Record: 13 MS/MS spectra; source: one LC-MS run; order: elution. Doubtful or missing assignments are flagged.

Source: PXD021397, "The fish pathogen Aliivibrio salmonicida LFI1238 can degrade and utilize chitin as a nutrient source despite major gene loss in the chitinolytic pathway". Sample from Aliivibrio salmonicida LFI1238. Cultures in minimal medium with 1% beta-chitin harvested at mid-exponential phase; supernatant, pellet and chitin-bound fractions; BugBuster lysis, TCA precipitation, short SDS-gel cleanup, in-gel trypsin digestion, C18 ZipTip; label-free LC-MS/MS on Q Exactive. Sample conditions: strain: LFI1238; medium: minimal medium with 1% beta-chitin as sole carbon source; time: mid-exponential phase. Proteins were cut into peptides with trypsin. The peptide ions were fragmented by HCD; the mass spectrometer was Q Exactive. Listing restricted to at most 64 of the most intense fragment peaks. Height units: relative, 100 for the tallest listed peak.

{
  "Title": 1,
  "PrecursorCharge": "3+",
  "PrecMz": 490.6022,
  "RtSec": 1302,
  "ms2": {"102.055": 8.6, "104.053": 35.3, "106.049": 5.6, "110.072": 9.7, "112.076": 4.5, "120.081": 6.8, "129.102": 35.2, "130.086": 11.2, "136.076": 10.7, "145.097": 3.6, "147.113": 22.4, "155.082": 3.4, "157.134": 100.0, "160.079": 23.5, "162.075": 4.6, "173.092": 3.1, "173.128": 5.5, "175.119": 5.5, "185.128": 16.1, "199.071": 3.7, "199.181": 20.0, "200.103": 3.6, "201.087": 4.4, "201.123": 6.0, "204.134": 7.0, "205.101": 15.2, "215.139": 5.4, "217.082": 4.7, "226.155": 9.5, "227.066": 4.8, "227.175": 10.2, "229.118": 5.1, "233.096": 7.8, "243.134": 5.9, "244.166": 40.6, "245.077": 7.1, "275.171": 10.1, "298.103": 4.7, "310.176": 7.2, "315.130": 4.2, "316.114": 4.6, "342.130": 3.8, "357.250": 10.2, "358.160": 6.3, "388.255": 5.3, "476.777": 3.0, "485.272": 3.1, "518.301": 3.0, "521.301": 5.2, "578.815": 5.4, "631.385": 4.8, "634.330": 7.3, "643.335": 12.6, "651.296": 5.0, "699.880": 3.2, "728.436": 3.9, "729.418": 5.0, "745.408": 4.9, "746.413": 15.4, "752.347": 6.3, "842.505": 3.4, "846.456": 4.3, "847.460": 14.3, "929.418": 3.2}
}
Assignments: immonium E at 102.055, y1-H2O at 129.102, y1-NH3 at 130.086, y1 at 147.113, a2 at 157.134, b2 at 185.128, y2-H2O at 226.155, y2 at 244.166, int EDA-H2O at 298.103, int DAQ at 315.130, int EDA at 316.114, y3 at 357.250, int IED at 358.160, y8-H2O(2+) at 476.777, y9(2+) at 521.301, y10(2+) at 578.815, y11-H2O(2+) at 634.330, y11(2+) at 643.335, y12(2+) at 699.880, y6 at 729.418, y7 at 842.505
What it could be:
1. AIEDAQLKQ[+0.9840]DLPK: probable

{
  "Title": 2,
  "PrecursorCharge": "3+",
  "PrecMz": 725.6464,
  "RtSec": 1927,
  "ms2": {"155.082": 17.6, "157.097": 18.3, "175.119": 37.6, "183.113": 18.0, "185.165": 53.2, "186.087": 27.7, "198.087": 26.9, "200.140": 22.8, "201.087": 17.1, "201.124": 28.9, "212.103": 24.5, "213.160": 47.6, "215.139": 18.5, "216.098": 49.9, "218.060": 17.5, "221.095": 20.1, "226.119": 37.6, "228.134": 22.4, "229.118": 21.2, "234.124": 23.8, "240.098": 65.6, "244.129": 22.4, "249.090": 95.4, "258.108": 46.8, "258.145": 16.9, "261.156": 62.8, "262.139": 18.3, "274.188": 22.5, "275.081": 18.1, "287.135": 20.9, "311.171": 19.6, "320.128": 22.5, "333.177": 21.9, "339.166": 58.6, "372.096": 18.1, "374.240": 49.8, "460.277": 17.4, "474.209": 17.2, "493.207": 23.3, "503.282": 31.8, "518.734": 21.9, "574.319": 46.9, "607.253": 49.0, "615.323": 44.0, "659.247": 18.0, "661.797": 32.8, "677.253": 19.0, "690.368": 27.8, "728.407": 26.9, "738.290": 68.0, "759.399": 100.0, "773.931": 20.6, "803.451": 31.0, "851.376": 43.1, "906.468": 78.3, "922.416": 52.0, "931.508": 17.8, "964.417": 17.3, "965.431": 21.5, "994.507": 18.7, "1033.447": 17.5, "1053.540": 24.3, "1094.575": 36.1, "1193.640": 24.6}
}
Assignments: a2 at 221.095, y2-NH3 at 244.129, b2 at 249.090, y2 at 261.156, b3 at 320.128, y3 at 374.240, y4 at 503.282, y5 at 574.319, b7-H2O at 659.247, b7 at 677.253, y7 at 759.399, y8 at 906.468, y9 at 1053.540
What it could be:
1. M[+15.9949]TAN[+0.9840]GNAGC[+57.0215]NNFFGQAELNK: favoured
2. M[+15.9949]TANGN[+0.9840]AGC[+57.0215]NNFFGQAELNK: outside chance

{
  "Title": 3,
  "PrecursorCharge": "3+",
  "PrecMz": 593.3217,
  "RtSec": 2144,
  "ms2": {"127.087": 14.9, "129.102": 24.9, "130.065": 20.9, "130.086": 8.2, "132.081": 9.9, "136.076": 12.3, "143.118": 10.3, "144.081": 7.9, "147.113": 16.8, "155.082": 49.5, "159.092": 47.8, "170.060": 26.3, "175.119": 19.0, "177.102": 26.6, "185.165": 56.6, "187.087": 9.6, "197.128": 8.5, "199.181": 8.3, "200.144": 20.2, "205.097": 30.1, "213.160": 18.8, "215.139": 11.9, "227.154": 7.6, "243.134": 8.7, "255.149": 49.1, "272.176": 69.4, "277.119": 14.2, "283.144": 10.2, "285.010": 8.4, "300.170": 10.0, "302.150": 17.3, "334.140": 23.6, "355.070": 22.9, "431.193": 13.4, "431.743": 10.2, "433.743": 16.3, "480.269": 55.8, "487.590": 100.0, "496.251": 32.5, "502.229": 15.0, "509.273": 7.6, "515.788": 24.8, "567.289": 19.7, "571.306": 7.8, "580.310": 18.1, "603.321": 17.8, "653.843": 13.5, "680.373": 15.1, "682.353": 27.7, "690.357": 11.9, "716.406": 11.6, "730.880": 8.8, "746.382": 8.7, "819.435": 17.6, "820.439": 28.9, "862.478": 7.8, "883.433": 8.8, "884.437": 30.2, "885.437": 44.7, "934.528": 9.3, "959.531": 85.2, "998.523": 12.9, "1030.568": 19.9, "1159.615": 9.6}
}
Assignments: nothing assigned
What it could be: no confident match

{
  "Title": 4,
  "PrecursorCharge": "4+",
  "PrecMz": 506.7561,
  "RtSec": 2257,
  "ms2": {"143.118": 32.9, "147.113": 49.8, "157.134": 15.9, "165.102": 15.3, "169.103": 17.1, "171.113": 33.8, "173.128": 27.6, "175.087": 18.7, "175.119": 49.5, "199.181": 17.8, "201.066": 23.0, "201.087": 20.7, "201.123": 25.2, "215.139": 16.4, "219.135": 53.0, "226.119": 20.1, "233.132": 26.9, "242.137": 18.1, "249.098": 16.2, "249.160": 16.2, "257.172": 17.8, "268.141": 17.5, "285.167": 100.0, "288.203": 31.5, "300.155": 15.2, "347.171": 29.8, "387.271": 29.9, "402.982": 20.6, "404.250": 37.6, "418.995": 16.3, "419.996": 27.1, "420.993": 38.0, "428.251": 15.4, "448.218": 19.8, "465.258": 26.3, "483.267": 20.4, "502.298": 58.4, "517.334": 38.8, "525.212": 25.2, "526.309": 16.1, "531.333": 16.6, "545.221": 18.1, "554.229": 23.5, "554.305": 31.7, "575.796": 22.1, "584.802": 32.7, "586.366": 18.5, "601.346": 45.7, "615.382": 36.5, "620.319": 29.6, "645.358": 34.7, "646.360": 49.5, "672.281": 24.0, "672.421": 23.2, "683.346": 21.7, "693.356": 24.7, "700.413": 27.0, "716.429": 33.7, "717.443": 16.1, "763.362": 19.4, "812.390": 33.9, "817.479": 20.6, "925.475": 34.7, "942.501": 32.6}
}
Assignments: y1 at 147.113, b4-H2O(2+) at 233.132, b4(2+) at 242.137, a2 at 257.172, b2-NH3 at 268.141, b2 at 285.167, int DAL at 300.155, y2-H2O at 347.171, int LKDA at 428.251, b4-H2O at 465.258, b4 at 483.267, y3 at 525.212, a5 at 526.309, b5 at 554.305, b10-H2O(2+) at 575.796, b10(2+) at 584.802, b11(2+) at 620.319, y4 at 672.281, b6 at 683.346, b7 at 812.390, b8 at 925.475
What it could be:
1. RQPTAEELKDALFC[+57.0215]W[+31.9898]K: probable

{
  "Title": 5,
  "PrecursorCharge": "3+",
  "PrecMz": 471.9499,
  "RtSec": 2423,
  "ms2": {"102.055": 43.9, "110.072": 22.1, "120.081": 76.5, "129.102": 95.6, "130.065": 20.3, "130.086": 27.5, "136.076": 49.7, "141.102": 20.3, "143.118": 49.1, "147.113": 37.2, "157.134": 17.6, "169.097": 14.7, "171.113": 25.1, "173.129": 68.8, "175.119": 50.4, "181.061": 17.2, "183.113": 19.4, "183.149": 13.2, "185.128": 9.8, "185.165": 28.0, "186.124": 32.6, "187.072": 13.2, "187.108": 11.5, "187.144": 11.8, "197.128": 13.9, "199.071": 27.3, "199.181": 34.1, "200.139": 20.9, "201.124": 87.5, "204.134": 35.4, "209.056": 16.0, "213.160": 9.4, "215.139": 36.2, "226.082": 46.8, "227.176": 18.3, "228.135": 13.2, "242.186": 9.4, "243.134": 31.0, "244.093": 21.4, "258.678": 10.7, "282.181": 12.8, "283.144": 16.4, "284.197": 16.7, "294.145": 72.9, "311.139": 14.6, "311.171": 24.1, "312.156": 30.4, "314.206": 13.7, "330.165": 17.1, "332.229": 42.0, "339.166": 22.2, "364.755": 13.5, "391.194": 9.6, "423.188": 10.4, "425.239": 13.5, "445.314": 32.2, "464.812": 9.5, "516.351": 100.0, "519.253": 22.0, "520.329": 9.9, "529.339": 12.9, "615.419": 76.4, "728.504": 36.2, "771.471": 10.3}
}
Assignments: a1 at 102.055, y1-H2O at 129.102, y1-NH3 at 130.086, y1 at 147.113, b2-H2O at 226.082, b2 at 244.093, y4(2+) at 258.678, int LVA at 284.197, int LES-H2O at 312.156, int SLL at 314.206, int LES at 330.165, y2 at 332.229, b3-H2O at 339.166, y6(2+) at 364.755, y3 at 445.314, y8(2+) at 464.812, y4 at 516.351, y9-H2O(2+) at 520.329, y9(2+) at 529.339, y5 at 615.419, y6 at 728.504
What it could be:
1. ENLESLLVALK[+57.0215]K: favoured

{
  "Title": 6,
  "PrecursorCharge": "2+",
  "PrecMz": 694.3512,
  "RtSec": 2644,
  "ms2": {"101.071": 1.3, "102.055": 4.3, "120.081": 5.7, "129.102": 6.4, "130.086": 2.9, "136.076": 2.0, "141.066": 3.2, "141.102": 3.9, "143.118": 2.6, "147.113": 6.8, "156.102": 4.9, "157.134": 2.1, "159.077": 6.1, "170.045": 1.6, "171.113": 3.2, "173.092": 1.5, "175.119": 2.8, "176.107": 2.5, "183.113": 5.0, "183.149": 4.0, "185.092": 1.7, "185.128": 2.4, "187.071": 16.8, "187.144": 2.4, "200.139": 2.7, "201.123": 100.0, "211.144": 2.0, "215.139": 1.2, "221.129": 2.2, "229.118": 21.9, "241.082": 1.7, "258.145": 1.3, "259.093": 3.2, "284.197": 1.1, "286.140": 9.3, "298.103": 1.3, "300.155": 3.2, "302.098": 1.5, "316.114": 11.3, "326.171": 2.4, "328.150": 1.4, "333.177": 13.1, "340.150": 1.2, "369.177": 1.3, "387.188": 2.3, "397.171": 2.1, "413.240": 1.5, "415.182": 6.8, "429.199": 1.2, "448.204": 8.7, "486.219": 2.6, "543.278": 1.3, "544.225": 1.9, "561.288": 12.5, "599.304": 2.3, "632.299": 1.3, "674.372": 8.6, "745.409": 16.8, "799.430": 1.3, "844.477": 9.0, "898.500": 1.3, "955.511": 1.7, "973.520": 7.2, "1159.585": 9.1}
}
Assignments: immonium E at 102.055, y1-H2O at 129.102, y1-NH3 at 130.086, int IG-CO at 143.118, y1 at 147.113, int AI-CO at 157.134, int GE-CO at 159.077, int IG at 171.113, int AI at 185.128, int GE at 187.071, a2 at 201.123, b2 at 229.118, int EE-H2O at 241.082, a3 at 258.145, int EE at 259.093, int VAI at 284.197, b3 at 286.140, int GEE-H2O at 298.103, int IGE at 300.155, int N[+0.9840]GE at 302.098, int GEE at 316.114, y3 at 333.177, a4 at 387.188, b4-H2O at 397.171, int EVAI at 413.240, b4 at 415.182, int IGEE at 429.199, y4 at 448.204, y5-H2O at 543.278, b5 at 544.225, y5 at 561.288, y6 at 674.372, y7 at 745.409, y8 at 844.477, y9-H2O at 955.511, y9 at 973.520, y11 at 1159.585
What it could be:
1. DIGEEVAILN[+0.9840]GEK: secure

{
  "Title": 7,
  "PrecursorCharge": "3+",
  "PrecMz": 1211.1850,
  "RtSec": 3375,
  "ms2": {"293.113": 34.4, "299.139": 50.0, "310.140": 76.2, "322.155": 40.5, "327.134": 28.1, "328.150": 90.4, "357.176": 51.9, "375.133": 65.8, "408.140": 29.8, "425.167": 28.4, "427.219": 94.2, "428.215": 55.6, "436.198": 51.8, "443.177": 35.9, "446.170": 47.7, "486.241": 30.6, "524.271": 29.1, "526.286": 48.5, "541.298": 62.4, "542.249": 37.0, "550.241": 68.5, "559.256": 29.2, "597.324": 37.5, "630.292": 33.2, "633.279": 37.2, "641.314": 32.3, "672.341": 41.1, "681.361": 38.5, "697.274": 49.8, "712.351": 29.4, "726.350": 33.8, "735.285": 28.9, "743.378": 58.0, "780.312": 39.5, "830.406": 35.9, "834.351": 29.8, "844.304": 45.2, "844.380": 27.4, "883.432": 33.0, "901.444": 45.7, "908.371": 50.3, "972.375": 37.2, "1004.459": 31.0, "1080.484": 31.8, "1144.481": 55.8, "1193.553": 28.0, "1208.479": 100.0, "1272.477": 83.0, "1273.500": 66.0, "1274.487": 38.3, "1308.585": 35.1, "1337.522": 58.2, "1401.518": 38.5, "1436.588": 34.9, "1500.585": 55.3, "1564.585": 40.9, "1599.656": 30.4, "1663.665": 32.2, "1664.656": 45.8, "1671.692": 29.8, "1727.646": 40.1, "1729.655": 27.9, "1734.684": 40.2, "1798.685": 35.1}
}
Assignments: int PTE-H2O at 310.140, y2 at 322.155, int PTE at 328.150, int INE at 357.176, int NEM at 375.133, int YED at 408.140, int PTEV at 427.219, y3 at 436.198, int EDPT at 443.177, int NEMA at 446.170, y4-CH4SO at 486.241, b5-NH3 at 524.271, int PTEVV at 526.286, b5 at 541.298, y4 at 550.241, int PTEVVA at 597.324, b6 at 672.341, b7-NH3 at 726.350, b7 at 743.378, y6-CH4SO at 780.312, b8 at 830.406, y6 at 844.304, b9-H2O at 883.432, b9 at 901.444, y7-CH4SO at 908.371, y7 at 972.375, b11 at 1193.553, y10-CH4SO at 1208.479, y10 at 1272.477, b12 at 1308.585, y11-CH4SO at 1337.522, y11 at 1401.518, y24-NH3(2+) at 1436.588, y12-CH4SO at 1500.585, y12 at 1564.585, y13 at 1727.646, y14-CH4SO at 1734.684, y14 at 1798.685
What it could be:
1. ALINEMASAYEDPTEVVAYYEGNEQMM[+31.9898]NNM[+15.9949]R: uncertain
2. ALINEMASAYEDPTEVVAYYEGNEQM[+31.9898]MNNM[+15.9949]R: uncertain

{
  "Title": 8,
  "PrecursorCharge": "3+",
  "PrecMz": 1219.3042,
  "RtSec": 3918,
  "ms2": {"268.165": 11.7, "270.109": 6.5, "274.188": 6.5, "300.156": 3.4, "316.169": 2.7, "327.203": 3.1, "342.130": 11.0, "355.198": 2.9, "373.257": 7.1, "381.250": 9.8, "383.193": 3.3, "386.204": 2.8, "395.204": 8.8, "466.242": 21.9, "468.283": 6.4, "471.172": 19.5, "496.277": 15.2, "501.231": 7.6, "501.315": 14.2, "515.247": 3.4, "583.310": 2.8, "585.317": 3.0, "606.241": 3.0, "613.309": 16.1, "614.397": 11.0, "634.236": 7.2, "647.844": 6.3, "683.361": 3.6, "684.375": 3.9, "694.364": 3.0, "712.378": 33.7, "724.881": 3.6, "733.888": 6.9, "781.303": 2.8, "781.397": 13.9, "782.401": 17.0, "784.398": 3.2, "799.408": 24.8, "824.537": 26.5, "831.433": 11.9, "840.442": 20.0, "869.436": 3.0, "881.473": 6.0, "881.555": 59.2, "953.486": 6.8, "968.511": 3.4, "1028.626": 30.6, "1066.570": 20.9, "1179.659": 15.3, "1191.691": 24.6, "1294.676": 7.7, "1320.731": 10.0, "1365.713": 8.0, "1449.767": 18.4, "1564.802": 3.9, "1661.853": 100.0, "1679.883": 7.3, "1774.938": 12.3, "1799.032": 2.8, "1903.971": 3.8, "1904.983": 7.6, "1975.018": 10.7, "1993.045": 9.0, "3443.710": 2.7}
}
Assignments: int PGI at 268.165, y2 at 274.188, int IDA at 300.156, int QVV at 327.203, int PDE at 342.130, int SPGI at 355.198, y3 at 373.257, int PGII at 381.250, int ATNV at 386.204, b4 at 395.204, b5 at 466.242, int PDEE at 471.172, int PGIID at 496.277, y4 at 501.315, a6 at 585.317, b6 at 613.309, y5 at 614.397, int PDEEY at 634.236, b13(2+) at 647.844, b14(2+) at 683.361, b7-H2O at 694.364, b7 at 712.378, b15-H2O(2+) at 724.881, b15(2+) at 733.888, int PDEEYF at 781.303, b8-H2O at 781.397, b16-NH3(2+) at 782.401, b8 at 799.408, y7 at 824.537, y14(2+) at 831.433, b17(2+) at 840.442, y8 at 881.555, b10 at 953.486, y9 at 1028.626, b11 at 1066.570, b12 at 1179.659, y10 at 1191.691, b13 at 1294.676, y11 at 1320.731, b14 at 1365.713, y12 at 1449.767, y13 at 1564.802, y14 at 1661.853, b17 at 1679.883, y15 at 1774.938, y16 at 1903.971, y16 iso1 at 1904.983, y17 at 1975.018, b20 at 1993.045
What it could be:
1. SLGHAFVSPGIIDATNVAELPDEEYFGPLLQVVR isolated at M+2: secure

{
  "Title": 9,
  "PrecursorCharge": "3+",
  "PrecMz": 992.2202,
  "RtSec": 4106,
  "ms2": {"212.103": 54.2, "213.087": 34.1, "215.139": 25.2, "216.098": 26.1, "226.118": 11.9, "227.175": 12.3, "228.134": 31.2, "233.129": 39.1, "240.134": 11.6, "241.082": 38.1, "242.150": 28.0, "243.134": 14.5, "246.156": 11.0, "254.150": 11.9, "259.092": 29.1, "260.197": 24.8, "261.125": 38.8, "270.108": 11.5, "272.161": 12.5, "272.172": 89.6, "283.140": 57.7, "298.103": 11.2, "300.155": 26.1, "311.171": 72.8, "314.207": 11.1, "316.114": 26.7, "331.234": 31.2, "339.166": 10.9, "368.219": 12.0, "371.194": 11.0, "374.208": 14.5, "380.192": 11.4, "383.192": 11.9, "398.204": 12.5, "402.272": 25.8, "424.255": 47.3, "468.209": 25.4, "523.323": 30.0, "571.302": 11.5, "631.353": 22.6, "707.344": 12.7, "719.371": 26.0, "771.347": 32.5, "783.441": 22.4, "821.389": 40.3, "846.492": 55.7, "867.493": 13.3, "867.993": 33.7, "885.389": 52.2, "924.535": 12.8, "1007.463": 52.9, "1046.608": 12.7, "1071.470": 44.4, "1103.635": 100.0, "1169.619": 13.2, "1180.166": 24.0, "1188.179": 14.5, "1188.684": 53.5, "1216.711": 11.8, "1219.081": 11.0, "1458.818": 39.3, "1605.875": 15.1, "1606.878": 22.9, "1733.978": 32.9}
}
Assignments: y2 at 260.197, a3 at 272.161, int EEG-H2O at 298.103, b3 at 300.155, y3-NH3 at 314.207, int EEG at 316.114, y3 at 331.234, y4 at 402.272, b5-H2O at 468.209, y8 at 846.492, y16(2+) at 867.493, y16(2+) iso1 at 867.993, y10 at 1046.608, y11 at 1103.635, y22(2+) at 1188.179, y22(2+) iso1 at 1188.684, y12 at 1216.711, y14 at 1458.818, y15 at 1605.875, y15 iso1 at 1606.878, y16 at 1733.978
What it could be:
1. GIEEGITNSILIKFNQIGSLTETLAAIK isolated at M+1: uncertain
2. GIEEGITN[+0.9840]SILIKFNQIGSLTETLAAIK: uncertain

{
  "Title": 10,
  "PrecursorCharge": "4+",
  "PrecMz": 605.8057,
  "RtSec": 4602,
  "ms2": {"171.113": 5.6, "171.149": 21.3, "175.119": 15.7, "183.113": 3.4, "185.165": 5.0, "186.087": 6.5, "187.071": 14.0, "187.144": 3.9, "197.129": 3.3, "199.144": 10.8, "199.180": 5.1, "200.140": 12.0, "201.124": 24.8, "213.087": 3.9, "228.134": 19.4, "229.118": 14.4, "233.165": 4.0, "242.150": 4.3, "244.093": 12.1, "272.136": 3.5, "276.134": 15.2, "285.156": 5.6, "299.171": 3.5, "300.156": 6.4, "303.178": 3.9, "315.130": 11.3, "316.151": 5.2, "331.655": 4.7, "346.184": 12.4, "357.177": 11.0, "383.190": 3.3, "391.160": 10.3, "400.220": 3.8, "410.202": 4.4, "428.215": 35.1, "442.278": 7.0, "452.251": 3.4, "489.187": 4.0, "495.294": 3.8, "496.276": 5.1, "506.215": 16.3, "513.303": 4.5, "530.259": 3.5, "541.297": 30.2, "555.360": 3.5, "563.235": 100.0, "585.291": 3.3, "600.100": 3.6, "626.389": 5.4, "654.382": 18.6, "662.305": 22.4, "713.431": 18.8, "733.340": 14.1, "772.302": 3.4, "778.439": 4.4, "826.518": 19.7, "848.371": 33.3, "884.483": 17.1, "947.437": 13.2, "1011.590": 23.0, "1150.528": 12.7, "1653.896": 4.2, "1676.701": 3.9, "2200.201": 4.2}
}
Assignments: b2 at 171.113, y1 at 175.119, int LS-H2O at 183.113, int AD at 187.071, int LS at 201.124, int AVG at 228.134, int DL at 229.118, b3 at 242.150, int QD at 244.093, y2-NH3 at 272.136, int FQ at 276.134, int DAL at 300.156, int GADA at 315.130, int DLS at 316.151, y6(2+) at 331.655, y3 at 346.184, b4 at 357.177, int FQD at 391.160, a5 at 400.220, b5-H2O at 410.202, b5 at 428.215, y4-NH3 at 489.187, y4 at 506.215, a6 at 513.303, b6 at 541.297, y5 at 563.235, a7 at 626.389, b7 at 654.382, y6 at 662.305, y7 at 733.340, y8 at 848.371, y9 at 947.437
What it could be:
1. IGADALIFQDLSDLVDAVGC[+57.0215]GNR isolated at M+1: secure

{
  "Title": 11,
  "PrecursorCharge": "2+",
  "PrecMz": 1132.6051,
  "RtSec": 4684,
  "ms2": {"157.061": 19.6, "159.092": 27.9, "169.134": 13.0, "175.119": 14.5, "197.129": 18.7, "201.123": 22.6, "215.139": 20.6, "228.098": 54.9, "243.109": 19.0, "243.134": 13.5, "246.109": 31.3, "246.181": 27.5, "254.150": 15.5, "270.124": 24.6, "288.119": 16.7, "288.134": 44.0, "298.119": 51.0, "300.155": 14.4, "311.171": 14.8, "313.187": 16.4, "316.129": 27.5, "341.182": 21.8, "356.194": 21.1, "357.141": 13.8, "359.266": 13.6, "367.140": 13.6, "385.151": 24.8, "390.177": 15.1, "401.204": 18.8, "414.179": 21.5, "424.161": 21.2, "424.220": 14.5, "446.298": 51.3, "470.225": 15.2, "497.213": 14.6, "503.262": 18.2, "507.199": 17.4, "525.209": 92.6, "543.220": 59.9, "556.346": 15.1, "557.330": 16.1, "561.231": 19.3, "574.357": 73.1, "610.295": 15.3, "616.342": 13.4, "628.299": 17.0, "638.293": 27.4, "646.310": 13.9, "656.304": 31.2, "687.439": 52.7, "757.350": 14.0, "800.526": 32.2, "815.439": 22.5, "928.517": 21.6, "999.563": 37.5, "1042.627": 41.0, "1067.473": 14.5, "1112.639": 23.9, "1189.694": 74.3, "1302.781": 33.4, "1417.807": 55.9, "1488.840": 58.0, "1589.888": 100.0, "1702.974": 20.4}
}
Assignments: immonium W at 159.092, int TI-H2O at 197.129, int SL at 201.123, int TI at 215.139, int SGT-H2O at 228.098, int NQ at 243.109, int SGT at 246.109, y2 at 246.181, int TAD at 288.119, a2 at 288.134, b2-H2O at 298.119, int ADI at 300.155, b2 at 316.129, int NQL at 356.194, y3 at 359.266, b3-H2O at 385.151, int FNQ at 390.177, int ITAD at 401.204, y4 at 446.298, int IFNQ at 503.262, b5-H2O at 543.220, y5-H2O at 556.346, y5-NH3 at 557.330, b5 at 561.231, y5 at 574.357, b6-H2O at 656.304, y6 at 687.439, b7-H2O at 757.350, y7 at 800.526, y9 at 1042.627, y10 at 1189.694, y11 at 1302.781, y12 at 1417.807, y13 at 1488.840, y14 at 1589.888, y15 at 1702.974
What it could be:
1. EWSGTITADIFNQLIQSLVK isolated at M+1: secure

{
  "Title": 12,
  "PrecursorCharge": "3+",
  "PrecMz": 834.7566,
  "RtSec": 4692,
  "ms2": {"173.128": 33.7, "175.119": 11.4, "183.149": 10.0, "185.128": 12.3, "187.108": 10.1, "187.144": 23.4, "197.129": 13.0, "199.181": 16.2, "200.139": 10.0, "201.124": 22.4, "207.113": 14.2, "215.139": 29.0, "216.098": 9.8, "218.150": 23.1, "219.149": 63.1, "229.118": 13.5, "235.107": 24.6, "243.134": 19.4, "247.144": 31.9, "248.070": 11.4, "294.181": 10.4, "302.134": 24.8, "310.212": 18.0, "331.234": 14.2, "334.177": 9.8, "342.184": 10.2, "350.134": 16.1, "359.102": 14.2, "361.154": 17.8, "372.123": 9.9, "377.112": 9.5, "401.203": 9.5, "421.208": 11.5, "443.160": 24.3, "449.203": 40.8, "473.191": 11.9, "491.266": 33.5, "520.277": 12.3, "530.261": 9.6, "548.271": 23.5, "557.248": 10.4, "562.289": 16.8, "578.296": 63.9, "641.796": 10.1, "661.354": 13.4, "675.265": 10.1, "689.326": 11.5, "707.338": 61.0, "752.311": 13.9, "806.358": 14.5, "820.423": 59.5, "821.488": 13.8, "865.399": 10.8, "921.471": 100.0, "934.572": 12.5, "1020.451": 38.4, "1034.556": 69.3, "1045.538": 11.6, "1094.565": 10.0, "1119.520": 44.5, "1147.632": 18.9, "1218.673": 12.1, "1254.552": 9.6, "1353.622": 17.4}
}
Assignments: int AI at 185.128, int LT-CO at 187.144, int LT-H2O at 197.129, y2-H2O at 200.139, y2-NH3 at 201.124, int FS-CO at 207.113, int LT at 215.139, y2 at 218.150, a2 at 219.149, int FS at 235.107, int IE at 243.134, b2 at 247.144, int SC[+57.0215] at 248.070, int SDV at 302.134, y3 at 331.234, b3 at 334.177, int FSD at 350.134, int ESC[+57.0215]-H2O at 359.102, int SC[+57.0215]L at 361.154, int ESC[+57.0215] at 377.112, a4 at 421.208, b4 at 449.203, int IEDD at 473.191, y4 at 491.266, a5 at 520.277, b5-H2O at 530.261, b5 at 548.271, y5 at 578.296, b6 at 661.354, y6-H2O at 689.326, y6 at 707.338, y7 at 820.423, y8 at 921.471, b9 at 1020.451, y9 at 1034.556, b10 at 1119.520, y10 at 1147.632, y11 at 1218.673, b12 at 1353.622
What it could be:
1. VFSDVIEDDVYAILTIESC[+57.0215]LAK isolated at M+2: secure

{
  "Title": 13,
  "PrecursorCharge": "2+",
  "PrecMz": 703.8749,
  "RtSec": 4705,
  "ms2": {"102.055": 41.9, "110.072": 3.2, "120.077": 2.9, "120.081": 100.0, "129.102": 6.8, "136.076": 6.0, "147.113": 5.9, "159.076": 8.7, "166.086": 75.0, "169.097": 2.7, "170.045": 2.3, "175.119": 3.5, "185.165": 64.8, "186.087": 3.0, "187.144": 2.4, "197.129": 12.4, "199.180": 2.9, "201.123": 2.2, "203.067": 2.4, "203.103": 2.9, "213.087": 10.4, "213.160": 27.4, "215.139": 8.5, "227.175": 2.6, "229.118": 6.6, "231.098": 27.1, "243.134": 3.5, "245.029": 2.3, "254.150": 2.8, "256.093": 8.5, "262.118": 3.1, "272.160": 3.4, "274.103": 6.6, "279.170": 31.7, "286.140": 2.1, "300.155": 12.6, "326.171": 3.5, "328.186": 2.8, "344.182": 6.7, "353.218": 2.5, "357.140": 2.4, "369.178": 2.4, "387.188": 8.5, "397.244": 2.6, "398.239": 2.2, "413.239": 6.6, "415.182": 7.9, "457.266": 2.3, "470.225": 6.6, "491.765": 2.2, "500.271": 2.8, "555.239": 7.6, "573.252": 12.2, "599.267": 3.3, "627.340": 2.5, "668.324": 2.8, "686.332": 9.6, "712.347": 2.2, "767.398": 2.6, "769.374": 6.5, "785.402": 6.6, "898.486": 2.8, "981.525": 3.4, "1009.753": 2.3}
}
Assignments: immonium E at 102.055, immonium F at 120.081, int SA at 159.076, y1 at 166.086, a2 at 185.165, int LT-CO at 187.144, int LT-H2O at 197.129, int ID-CO at 201.123, int DS at 203.067, int TE-CO at 203.103, int TE-H2O at 213.087, b2 at 213.160, int LT at 215.139, int ID at 229.118, int TE at 231.098, int EL at 243.134, int SAL-H2O at 254.150, int DSA-H2O at 256.093, int SAL at 272.160, int DSA at 274.103, y2 at 279.170, int VN[+0.9840]A at 286.140, int N[+0.9840]AI at 300.155, int LTE-H2O at 326.171, b3 at 328.186, int LTE at 344.182, int AIDS at 387.188, int N[+0.9840]AID at 415.182, int LTEL at 457.266, b6 at 627.340, b8-H2O at 767.398, b8 at 785.402, b9 at 898.486, b10-H2O at 981.525
What it could be:
1. LVN[+0.9840]AIDSALTELF: probable